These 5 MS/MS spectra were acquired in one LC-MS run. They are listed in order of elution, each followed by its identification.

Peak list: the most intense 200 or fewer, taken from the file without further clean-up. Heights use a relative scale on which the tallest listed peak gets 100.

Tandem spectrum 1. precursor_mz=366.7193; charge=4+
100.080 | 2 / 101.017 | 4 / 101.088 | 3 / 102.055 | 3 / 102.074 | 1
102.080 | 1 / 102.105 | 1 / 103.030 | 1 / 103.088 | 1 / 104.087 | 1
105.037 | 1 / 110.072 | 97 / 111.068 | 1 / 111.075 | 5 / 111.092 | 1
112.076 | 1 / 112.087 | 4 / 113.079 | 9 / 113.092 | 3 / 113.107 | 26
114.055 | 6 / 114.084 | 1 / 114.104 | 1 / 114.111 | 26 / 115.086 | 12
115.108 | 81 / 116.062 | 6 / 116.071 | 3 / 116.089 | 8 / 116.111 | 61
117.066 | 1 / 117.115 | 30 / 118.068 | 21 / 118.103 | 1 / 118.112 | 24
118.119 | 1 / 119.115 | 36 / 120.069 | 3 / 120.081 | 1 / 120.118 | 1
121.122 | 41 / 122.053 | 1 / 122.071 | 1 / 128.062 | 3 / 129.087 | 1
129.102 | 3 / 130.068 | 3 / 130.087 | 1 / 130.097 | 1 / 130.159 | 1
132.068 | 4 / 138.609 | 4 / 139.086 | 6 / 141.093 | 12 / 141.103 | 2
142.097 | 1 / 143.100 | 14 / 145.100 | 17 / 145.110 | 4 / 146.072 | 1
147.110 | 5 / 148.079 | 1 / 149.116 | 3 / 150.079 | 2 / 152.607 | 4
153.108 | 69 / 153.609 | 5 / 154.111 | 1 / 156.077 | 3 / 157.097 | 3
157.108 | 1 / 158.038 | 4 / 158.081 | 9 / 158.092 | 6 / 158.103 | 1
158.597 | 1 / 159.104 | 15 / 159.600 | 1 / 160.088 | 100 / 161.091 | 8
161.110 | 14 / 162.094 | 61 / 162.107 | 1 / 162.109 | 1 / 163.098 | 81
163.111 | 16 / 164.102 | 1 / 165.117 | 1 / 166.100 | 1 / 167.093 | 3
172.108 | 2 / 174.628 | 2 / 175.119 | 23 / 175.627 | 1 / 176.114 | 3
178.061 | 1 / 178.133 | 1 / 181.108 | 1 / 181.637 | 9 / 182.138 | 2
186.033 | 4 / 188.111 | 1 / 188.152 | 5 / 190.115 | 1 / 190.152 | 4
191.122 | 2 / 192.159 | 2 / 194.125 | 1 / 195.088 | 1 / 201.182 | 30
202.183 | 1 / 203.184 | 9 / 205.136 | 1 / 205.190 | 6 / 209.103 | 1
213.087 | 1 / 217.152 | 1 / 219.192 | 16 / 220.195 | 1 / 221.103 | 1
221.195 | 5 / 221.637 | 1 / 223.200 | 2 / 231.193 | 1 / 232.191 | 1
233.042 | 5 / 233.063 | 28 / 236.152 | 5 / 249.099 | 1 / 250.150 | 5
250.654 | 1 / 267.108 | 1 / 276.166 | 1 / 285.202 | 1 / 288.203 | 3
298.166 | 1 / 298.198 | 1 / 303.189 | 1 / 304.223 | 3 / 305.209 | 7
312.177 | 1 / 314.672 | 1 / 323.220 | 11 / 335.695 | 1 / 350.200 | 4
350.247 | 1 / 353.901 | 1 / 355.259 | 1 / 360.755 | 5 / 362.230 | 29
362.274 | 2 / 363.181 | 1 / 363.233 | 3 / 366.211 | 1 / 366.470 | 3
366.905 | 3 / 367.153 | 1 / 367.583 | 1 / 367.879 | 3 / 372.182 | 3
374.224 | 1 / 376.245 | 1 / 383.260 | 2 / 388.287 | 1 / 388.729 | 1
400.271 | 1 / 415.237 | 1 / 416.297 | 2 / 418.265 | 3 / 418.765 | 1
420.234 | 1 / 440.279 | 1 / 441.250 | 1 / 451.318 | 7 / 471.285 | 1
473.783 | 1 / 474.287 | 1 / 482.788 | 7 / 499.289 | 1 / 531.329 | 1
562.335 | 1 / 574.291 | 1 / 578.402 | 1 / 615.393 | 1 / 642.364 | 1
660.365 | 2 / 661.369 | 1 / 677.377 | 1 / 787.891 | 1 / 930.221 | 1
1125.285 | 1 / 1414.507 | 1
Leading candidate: [iTRAQ8plex]-GHEDK[iTRAQ8plex]IR at M+1 - 85%
Mods: an iTRAQ 8-plex tag on the N-terminus and an iTRAQ 8-plex tag on K5
Protein: EH domain-containing protein 2 (EHD2, Q9NZN4)
Residues: 209-215
Identified fragments:
102.055: imm(E)
110.072: imm(H)
111.075: imm(H) 13C
112.087: imm(R-NH3)
113.107: tag reporter
114.104: tag reporter
114.111: tag reporter
115.108: tag reporter
116.111: tag reporter
117.115: tag reporter
118.103: tag reporter
118.112: tag reporter
118.119: tag reporter
119.115: tag reporter
120.118: tag reporter
121.122: tag reporter
157.108: y1-H2O
158.092: y1-NH3
175.119: y1
250.150: b2(2+)
250.654: b2(2+) 13C
288.203: y2
305.209: tag ion
314.672: b3(2+)
360.755: y3(2+)
362.230: b1
363.181: b4-H2O(2+)
363.233: b1 13C
366.470: parent(4+)
372.182: b4(2+)
418.265: y4(2+)
418.765: y4(2+) 13C
473.783: y5-H2O(2+)
474.287: y5-H2O(2+) 13C
482.788: y5(2+)
499.289: b2
677.377: int EDK[iTRAQ8plex]

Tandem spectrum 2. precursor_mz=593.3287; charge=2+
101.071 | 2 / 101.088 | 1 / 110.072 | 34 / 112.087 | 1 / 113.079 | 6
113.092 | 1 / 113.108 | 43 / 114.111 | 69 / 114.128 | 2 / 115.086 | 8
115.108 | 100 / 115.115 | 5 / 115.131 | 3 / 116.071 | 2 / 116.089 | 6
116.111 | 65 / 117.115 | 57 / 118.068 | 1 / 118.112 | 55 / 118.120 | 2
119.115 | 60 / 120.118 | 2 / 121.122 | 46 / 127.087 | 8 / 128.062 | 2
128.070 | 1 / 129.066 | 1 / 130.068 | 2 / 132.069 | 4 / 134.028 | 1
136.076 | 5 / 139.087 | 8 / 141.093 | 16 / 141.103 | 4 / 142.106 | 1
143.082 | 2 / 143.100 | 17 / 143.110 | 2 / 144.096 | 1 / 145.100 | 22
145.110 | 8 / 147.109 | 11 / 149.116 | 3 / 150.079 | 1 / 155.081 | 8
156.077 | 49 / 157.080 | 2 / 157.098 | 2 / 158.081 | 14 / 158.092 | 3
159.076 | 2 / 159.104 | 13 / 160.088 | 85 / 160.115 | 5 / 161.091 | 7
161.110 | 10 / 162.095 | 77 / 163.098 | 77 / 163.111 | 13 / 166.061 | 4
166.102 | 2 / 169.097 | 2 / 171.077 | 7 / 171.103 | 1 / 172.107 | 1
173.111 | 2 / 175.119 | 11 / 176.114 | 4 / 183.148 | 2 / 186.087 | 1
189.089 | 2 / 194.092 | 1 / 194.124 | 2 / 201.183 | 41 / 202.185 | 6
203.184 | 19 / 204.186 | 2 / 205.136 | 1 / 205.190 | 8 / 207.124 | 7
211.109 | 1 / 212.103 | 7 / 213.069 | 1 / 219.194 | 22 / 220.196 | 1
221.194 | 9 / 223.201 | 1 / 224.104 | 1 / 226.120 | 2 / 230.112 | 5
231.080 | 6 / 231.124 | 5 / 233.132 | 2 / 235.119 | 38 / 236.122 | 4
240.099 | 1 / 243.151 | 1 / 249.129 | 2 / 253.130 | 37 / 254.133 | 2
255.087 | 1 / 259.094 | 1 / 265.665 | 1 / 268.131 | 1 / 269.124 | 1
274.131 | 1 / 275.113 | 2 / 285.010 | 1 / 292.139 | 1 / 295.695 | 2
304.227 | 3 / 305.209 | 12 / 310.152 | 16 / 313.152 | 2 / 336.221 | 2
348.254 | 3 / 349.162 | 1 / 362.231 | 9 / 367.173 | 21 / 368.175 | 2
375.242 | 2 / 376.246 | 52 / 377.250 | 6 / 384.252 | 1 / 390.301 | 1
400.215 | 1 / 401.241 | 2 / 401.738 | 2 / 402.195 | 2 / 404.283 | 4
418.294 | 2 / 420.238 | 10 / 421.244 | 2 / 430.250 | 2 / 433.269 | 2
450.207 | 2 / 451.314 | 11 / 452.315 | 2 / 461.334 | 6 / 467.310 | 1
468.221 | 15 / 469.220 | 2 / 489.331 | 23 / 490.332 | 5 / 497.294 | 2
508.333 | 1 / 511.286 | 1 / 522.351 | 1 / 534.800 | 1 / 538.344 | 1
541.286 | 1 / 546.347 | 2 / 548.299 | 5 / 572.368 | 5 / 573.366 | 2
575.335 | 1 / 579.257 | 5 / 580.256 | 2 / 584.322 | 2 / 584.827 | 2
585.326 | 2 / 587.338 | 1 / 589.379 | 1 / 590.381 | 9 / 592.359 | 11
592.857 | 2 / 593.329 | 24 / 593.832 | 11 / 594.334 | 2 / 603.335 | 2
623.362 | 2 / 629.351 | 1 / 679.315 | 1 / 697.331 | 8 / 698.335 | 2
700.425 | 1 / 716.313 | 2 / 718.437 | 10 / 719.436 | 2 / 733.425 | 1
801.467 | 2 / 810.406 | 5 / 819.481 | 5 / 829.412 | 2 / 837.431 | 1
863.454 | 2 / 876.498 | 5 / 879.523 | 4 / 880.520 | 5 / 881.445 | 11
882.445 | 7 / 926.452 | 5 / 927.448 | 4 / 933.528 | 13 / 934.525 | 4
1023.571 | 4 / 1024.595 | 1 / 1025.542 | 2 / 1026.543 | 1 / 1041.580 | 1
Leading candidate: [iTRAQ8plex]-ALTQTGGPH - 99%
Mods: an iTRAQ 8-plex tag on the N-terminus
Protein: Filamin-A (FLNA, P21333)
Residues: 1284-1292
Identified fragments:
101.071: imm(Q)
110.072: imm(H)
113.108: tag reporter
114.111: tag reporter
115.108: tag reporter
115.115: tag reporter
116.111: tag reporter
117.115: tag reporter
118.112: tag reporter
118.120: tag reporter
119.115: tag reporter
120.118: tag reporter
121.122: tag reporter
156.077: y1
157.080: y1 13C
212.103: int GGP
235.119: y2-H2O
236.122: y2-H2O 13C
253.130: y2
254.133: y2 13C
292.139: y3-H2O
305.209: tag ion
310.152: y3
313.152: int TGGP
348.254: a1
349.162: y7(2+)
367.173: y4
368.175: y4 13C
376.246: b1
377.250: b1 13C
450.207: y5-H2O
461.334: a2
468.221: y5
469.220: y5 13C
489.331: b2
490.332: b2 13C
572.368: b3-H2O
579.257: y6-NH3
580.256: y6-NH3 13C
584.322: parent-H2O(2+)
584.827: parent-NH3(2+)
585.326: parent-NH3(2+) 13C
590.381: b3
593.329: parent(2+)
593.832: parent(2+) 13C
594.334: parent(2+) 13C2
679.315: y7-H2O
697.331: y7
698.335: y7 13C
700.425: b4-H2O
718.437: b4
719.436: b4 13C
801.467: b5-H2O
810.406: y8
819.481: b5
876.498: b6
933.528: b7
934.525: b7 13C

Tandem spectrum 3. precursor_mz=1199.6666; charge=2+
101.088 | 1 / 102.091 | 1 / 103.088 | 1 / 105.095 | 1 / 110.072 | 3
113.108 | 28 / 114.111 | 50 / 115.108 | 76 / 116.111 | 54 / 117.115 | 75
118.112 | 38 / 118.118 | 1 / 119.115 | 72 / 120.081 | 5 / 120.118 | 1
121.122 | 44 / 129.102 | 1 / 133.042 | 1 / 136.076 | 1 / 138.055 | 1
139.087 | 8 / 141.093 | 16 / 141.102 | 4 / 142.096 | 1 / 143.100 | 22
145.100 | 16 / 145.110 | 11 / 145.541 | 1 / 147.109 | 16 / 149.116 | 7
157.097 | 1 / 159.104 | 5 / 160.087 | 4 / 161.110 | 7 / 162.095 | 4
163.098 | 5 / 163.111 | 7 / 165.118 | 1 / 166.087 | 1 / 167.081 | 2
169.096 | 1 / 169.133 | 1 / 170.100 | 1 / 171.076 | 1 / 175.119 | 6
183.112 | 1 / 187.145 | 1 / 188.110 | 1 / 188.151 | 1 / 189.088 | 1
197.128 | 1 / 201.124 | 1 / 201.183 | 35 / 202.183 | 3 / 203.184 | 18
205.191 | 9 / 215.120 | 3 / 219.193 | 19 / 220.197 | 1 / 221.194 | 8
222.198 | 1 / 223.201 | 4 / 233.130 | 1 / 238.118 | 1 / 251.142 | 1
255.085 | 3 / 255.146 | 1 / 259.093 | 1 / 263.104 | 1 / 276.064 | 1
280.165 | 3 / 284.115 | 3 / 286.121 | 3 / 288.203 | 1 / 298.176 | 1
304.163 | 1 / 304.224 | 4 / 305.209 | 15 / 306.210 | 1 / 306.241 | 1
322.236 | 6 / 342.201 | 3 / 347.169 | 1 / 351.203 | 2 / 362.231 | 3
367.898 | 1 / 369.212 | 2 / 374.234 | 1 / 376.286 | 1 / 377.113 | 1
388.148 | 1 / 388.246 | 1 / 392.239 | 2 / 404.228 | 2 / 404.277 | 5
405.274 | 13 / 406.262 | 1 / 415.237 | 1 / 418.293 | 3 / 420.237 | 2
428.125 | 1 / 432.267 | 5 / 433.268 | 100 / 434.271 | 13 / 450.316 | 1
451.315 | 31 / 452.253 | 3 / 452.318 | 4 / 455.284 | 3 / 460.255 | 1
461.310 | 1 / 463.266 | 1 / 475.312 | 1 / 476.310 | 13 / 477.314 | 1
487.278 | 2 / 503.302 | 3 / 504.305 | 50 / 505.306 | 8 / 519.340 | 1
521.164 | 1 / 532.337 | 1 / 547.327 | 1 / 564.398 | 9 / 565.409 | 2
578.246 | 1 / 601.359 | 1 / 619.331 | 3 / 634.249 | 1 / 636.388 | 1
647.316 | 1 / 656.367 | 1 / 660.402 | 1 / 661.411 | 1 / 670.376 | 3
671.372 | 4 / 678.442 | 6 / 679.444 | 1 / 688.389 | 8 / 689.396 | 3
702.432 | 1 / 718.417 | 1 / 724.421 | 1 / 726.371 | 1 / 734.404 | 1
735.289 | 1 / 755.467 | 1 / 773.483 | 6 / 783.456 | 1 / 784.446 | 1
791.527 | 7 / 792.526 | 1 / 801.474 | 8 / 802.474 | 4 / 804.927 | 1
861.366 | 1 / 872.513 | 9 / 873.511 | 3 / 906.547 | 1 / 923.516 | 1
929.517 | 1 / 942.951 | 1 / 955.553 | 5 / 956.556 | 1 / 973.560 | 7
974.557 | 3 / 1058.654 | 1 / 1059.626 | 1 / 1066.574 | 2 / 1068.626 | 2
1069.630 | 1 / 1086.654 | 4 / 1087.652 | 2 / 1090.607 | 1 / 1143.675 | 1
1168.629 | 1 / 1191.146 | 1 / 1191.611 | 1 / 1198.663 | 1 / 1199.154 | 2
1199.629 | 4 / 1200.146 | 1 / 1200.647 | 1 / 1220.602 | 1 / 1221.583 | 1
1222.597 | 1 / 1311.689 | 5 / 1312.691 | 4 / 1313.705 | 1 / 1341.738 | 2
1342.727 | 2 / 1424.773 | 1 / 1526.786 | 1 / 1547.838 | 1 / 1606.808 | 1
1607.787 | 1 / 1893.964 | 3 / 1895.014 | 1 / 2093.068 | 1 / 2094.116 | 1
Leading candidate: [iTRAQ8plex]-QAPSIATIGSTC[Carbamidomethyl]DLNLK[iTRAQ8plex] at M+1 - 99%
Mods: an iTRAQ 8-plex tag on the N-terminus, carbamidomethylation on C12 and an iTRAQ 8-plex tag on K17
Protein: Filamin-C (FLNC, Q14315)
Residues: 2143-2159
Identified fragments:
113.108: tag reporter
114.111: tag reporter
115.108: tag reporter
116.111: tag reporter
117.115: tag reporter
118.112: tag reporter
118.118: tag reporter
119.115: tag reporter
120.118: tag reporter
121.122: tag reporter
133.042: imm(C(cam))
141.102: int AP-CO
169.096: int AP
171.076: int ST-H2O
183.112: int SI-H2O
189.088: int ST
201.124: int SI
276.064: int C[Carbamidomethyl]D
280.165: int PSI-H2O
298.176: int PSI
305.209: tag ion
306.210: tag ion 13C
369.212: int APSI
377.113: int TC[Carbamidomethyl]D
405.274: a1
433.268: b1
434.271: b1 13C
451.315: y1
452.318: y1 13C
476.310: a2
477.314: a2 13C
487.278: b2-NH3
504.305: b2
505.306: b2 13C
564.398: y2
601.359: b3
619.331: y8-NH3(2+)
670.376: b4-H2O
671.372: b4-NH3
678.442: y3
679.444: y3 13C
688.389: b4
689.396: b4 13C
773.483: a5
783.456: b5-H2O
784.446: b5-NH3
791.527: y4
792.526: y4 13C
801.474: b5
802.474: b5 13C
872.513: b6
873.511: b6 13C
906.547: y5
955.553: b7-H2O
956.556: b7-H2O 13C
973.560: b7
974.557: b7 13C
1058.654: a8
1066.574: y6
1068.626: b8-H2O
1069.630: b8-H2O 13C
1086.654: b8
1087.652: b8 13C
1143.675: b9
1199.154: parent(2+)
1311.689: y9
1312.691: y9 13C
1313.705: y9 13C2
1424.773: y10
1606.808: b13

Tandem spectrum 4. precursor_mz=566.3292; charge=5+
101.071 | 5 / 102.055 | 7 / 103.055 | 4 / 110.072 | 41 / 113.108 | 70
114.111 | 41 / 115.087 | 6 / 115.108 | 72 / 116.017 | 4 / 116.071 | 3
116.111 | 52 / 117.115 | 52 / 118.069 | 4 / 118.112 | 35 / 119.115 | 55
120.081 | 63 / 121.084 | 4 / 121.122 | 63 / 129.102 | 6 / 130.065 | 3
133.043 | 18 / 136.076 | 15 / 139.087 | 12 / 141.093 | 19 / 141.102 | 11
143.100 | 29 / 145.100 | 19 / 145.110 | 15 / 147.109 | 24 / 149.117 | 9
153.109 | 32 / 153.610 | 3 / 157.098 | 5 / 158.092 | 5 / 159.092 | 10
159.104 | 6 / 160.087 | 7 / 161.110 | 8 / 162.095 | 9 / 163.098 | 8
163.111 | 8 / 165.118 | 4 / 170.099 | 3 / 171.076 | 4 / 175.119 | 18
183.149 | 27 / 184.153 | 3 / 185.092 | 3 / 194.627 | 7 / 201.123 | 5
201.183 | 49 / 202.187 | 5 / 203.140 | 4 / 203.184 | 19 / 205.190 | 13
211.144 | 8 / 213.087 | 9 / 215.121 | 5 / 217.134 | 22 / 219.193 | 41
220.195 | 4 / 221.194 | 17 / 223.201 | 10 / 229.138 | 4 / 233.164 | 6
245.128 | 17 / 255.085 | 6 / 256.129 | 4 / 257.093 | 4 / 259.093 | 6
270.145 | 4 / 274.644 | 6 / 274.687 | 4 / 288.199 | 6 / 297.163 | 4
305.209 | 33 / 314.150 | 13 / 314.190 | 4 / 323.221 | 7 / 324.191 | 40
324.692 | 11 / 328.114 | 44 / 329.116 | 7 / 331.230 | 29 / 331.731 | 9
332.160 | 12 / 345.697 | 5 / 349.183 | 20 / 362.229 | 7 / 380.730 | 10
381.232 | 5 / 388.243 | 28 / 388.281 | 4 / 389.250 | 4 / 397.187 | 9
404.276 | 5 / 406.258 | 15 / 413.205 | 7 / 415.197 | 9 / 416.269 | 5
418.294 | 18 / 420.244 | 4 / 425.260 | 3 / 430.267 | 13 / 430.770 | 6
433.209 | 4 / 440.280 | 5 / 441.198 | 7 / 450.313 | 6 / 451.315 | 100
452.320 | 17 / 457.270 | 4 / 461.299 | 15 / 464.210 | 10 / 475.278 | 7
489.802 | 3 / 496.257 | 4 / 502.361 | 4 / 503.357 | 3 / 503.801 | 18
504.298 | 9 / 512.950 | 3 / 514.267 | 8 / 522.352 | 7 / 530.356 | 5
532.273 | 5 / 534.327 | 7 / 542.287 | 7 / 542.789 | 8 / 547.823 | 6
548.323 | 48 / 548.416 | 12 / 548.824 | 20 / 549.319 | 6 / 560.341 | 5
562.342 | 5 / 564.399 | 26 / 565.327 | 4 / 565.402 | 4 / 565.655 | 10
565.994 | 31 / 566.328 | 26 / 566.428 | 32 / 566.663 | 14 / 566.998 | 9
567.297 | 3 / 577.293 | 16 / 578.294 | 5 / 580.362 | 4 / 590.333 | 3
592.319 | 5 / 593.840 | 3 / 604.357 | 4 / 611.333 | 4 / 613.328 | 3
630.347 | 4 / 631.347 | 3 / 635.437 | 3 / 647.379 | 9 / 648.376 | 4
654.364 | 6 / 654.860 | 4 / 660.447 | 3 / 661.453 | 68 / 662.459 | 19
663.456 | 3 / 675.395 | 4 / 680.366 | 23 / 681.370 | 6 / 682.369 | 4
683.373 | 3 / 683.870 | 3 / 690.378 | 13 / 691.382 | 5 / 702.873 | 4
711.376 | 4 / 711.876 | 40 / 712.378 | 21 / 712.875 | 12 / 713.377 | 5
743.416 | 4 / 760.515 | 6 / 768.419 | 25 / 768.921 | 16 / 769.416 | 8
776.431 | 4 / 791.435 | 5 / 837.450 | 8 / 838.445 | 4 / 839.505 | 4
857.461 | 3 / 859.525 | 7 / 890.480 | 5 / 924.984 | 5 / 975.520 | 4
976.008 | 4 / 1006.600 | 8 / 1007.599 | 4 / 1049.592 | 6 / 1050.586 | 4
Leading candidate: [iTRAQ8plex]-TC[Carbamidomethyl]PK[iTRAQ8plex]PDDLPFSTVVPLK[iTRAQ8plex] at M+1 - 99%
Mods: an iTRAQ 8-plex tag on the N-terminus, carbamidomethylation on C2, an iTRAQ 8-plex tag on K4 and an iTRAQ 8-plex tag on K17
Protein: Beta-2-glycoprotein 1 (APOH, P02749)
Residues: 22-38
Identified fragments:
113.108: tag reporter
114.111: tag reporter
115.108: tag reporter
116.111: tag reporter
117.115: tag reporter
118.112: tag reporter
119.115: tag reporter
121.122: tag reporter
133.043: imm(C(cam))
305.209: tag ion
314.150: int PFS-H2O
328.114: int PDD
329.116: int PDD 13C
331.230: y3(2+)
331.731: y3(2+) 13C
332.160: int PFS
406.258: b1
433.209: int PFST
441.198: int PDDL
451.315: y1
452.320: y1 13C
532.273: int PFSTV
548.323: b4(2+)
548.824: b4(2+) 13C
564.399: y2
565.402: y2 13C
631.347: int PFSTVV
654.364: b6(2+)
654.860: b6(2+) 13C
661.453: y3
662.459: y3 13C
663.456: y3 13C2
702.873: b7-H2O(2+)
711.876: b7(2+)
712.378: b7(2+) 13C
712.875: b7(2+) 13C2
713.377: b7(2+) 13C3
760.515: y4
768.419: b8(2+)
768.921: b8(2+) 13C
769.416: b8(2+) 13C2
857.461: int PK[iTRAQ8plex]PDD
890.480: b10(2+)
924.984: b11-H2O(2+)
975.520: b12-H2O(2+)
976.008: b12-NH3(2+)

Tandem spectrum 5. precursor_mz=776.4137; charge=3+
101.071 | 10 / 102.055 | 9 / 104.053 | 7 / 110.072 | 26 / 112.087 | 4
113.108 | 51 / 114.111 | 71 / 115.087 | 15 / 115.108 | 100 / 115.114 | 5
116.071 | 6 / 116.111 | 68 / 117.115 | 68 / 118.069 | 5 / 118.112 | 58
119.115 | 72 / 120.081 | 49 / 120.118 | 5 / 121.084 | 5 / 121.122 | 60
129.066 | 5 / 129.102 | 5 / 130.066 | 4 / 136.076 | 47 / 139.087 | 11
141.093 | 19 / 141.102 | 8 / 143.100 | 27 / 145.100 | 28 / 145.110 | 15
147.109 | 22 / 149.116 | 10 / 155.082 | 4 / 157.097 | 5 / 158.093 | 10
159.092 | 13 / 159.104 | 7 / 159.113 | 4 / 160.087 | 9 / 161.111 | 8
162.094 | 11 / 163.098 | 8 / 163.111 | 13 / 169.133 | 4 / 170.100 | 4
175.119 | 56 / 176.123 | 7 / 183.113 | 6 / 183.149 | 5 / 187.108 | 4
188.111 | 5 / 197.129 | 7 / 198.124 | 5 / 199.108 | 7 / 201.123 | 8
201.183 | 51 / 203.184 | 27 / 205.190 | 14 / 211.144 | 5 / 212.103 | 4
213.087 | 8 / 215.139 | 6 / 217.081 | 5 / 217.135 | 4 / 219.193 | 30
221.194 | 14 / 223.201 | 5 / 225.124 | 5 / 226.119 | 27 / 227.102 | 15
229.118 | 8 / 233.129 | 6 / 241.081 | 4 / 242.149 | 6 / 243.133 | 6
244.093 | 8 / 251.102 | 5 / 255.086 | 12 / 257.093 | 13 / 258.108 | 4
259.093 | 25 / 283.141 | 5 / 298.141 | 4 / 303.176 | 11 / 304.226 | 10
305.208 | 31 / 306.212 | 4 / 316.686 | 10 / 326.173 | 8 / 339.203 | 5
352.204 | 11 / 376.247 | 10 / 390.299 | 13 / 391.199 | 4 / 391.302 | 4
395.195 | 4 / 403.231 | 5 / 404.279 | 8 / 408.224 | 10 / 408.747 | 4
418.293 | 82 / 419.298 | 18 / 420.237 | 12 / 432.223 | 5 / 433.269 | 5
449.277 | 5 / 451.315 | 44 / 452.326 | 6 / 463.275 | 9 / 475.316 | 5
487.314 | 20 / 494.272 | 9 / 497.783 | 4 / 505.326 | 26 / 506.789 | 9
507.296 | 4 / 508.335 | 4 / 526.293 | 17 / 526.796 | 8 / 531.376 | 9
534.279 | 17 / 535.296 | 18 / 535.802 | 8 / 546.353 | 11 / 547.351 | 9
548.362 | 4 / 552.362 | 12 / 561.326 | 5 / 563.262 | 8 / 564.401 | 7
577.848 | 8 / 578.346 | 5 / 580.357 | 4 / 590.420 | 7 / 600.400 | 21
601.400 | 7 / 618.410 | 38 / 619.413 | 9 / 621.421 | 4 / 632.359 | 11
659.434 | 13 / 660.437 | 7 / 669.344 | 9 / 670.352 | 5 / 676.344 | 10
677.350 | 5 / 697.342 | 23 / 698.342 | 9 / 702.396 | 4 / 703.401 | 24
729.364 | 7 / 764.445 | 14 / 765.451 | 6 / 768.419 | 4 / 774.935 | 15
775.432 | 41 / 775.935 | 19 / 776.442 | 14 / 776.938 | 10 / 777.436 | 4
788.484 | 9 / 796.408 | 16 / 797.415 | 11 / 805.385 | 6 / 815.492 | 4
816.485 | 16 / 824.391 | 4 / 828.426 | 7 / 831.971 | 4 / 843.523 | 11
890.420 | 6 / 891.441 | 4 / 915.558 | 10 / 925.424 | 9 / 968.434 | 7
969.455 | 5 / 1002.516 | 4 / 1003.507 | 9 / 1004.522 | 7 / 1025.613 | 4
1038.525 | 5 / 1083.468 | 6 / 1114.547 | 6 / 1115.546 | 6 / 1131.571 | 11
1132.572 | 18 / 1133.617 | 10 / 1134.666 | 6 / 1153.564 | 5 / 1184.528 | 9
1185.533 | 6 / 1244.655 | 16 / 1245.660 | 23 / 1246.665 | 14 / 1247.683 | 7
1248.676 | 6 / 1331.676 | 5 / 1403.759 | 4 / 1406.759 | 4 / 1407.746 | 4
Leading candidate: [iTRAQ8plex]-LSIPQLSVTDYEIMEQR at M+1 - 99%
Mods: an iTRAQ 8-plex tag on the N-terminus
Protein: Dystrophin (DMD, P11532)
Residues: 962-978
Identified fragments:
101.071: imm(Q)
102.055: imm(E)
104.053: imm(M)
112.087: imm(R-NH3)
113.108: tag reporter
114.111: tag reporter
115.108: tag reporter
115.114: tag reporter
116.111: tag reporter
117.115: tag reporter
118.112: tag reporter
119.115: tag reporter
120.118: tag reporter
121.122: tag reporter
136.076: imm(Y)
158.093: y1-NH3
175.119: y1
176.123: y1 13C
303.176: y2
339.203: int IPQ
390.299: a1
391.302: a1 13C
418.293: b1
419.298: b1 13C
432.223: y3
487.314: b2-H2O
505.326: b2
563.262: y4
590.420: a3
600.400: b3-H2O
601.400: b3-H2O 13C
618.410: b3
619.413: b3 13C
676.344: y5
677.350: y5 13C
805.385: y6
843.523: b5
968.434: y7
1025.613: b7-H2O
1083.468: y8
1184.528: y9
1185.533: y9 13C

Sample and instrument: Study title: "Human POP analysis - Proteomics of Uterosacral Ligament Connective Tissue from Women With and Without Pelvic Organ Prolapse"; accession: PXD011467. Derived from Homo sapiens. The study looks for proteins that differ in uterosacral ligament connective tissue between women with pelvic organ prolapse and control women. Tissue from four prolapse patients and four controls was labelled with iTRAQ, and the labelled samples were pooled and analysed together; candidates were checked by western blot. Digestion: trypsin. The peptides were measured on Q Exactive.